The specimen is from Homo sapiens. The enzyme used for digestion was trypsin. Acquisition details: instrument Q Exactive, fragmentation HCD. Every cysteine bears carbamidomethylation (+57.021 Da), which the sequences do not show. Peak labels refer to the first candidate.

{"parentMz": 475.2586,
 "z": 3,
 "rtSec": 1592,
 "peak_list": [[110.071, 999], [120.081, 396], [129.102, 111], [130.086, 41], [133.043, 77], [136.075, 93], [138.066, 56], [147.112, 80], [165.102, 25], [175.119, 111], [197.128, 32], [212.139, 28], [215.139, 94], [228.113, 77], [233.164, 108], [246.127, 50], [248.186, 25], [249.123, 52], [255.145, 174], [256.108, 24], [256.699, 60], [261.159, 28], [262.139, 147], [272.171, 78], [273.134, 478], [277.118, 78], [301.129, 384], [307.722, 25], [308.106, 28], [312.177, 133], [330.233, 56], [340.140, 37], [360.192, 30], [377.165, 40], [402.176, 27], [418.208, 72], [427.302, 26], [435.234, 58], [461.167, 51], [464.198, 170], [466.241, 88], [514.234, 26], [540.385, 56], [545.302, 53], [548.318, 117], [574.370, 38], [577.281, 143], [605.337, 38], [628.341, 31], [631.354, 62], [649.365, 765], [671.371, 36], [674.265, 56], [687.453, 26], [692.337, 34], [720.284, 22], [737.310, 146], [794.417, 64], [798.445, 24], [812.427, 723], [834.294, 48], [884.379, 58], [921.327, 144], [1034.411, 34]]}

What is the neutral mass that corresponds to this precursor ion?
Applying (m/z − 1.00728) × 3 yields 1422.754 Da.

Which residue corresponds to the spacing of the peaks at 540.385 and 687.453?
Delta = 147.068; match: phenylalanine (F) (residue mass 147.068).

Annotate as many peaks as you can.
120.08	imm(F)
464.20	y(4)
262.14	y(2)
737.31	y(6)
577.28	y(5)
129.10	b(2)^2
147.11	y(1)
133.04	imm(C(cam))
884.38	y(7)
540.39	b(5)
130.09	y(1)-17
377.17	y(3)
427.30	b(4)
687.45	b(6)
720.28	y(6)-17

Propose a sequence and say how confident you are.
KKAVLFCLSDDK, 0.99

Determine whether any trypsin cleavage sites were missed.
The peptide has 2, after K1 and K2.

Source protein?
Cofilin-2 (CFL2, Q9Y281), residues 33 to 44.